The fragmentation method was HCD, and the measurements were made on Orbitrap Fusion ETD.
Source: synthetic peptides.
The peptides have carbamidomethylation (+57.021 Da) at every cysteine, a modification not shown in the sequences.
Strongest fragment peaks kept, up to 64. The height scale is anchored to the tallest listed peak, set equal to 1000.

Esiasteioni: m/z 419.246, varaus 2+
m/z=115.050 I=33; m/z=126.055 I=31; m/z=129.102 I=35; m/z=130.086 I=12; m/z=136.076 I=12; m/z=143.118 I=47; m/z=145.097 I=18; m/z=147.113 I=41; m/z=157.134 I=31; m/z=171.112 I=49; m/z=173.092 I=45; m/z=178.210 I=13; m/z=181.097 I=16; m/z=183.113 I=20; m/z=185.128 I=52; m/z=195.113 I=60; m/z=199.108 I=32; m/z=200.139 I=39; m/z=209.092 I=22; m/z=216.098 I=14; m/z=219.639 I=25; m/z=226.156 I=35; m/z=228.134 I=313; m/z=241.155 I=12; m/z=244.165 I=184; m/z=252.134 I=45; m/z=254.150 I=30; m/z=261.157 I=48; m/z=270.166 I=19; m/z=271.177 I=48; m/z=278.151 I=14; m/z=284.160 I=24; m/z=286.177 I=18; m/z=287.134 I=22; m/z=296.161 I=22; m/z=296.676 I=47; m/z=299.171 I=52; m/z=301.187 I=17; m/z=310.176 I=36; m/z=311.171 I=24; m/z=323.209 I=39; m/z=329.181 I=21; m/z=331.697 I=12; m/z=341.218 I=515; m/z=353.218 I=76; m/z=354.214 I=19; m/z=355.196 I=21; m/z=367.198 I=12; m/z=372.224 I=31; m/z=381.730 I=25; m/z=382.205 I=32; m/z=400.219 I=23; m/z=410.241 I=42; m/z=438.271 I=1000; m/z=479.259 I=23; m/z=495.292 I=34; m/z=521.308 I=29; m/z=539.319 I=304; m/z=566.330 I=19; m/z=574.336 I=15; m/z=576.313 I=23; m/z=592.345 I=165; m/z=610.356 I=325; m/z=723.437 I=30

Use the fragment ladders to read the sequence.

A neutral mass of 836.477 Da follows from the precursor at m/z 419.246 with charge 2+.

y series read C-terminus first; origin at water plus a proton (19.018):
y1 147.113: +128.095 = K
y2 244.165: +97.052 = P
y3 341.218: +97.053 = P
y4 438.271: +97.053 = P
y5 539.319: +101.048 = T
y6 610.356: +71.037 = A
y7 723.437: +113.081 = L/I
From the last y ion to the whole peptide (MH+): 114.05 = maybe N, or G + G

b series, N-terminal end first, starting from the mass of a proton (1.007):
b(n) 115.050: +114.043 = maybe N, or G + G
b(n) 228.134: +113.084 = L/I
b(n) 299.171: +71.037 = A
b(n) 400.219: +101.048 = T

These singly charged ions give only part of the sequence: [gap 114.043]LATPPPK. Each L may be isoleucine.

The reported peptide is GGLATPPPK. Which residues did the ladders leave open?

114.043 Da is GG, whose residues add up to 114.043.
Whole peptide: calculated 836.476 Da, measured 836.477.

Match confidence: confident
Peak labels: y4 = 438.271, y3 = 341.218, y6 = 610.356, b3 = 228.134, y5 = 539.319, y2 = 244.165, y6-H2O = 592.345, y7-H2O^2 = 353.218, internal PP = 195.113, internal LA = 185.128, b4 = 299.171, internal GL = 171.112, a4 = 271.177, y5-H2O^2 = 261.157, internal GL-CO = 143.118, y6-H2O^2 = 296.676, internal AT = 173.092, p-H2O^2 = 410.241, y1 = 147.113, a3 = 200.139, y3-H2O = 323.209, y1-H2O = 129.102, y2-H2O = 226.156, b2 = 115.050, internal TP = 199.108, b5-H2O = 382.205, internal LA-CO = 157.134, a5 = 372.224, y7 = 723.437, y5-H2O = 521.308, y8-H2O^2 = 381.730, y4^2 = 219.639, b6-H2O = 479.259, b7-H2O = 576.313, b5 = 400.219, internal TPP = 296.161, y5^2 = 270.166, internal LAT = 286.177, internal AT-CO = 145.097, internal TP-H2O = 181.097, internal TPP-H2O = 278.151, internal ATPP = 367.198, y1-NH3 = 130.086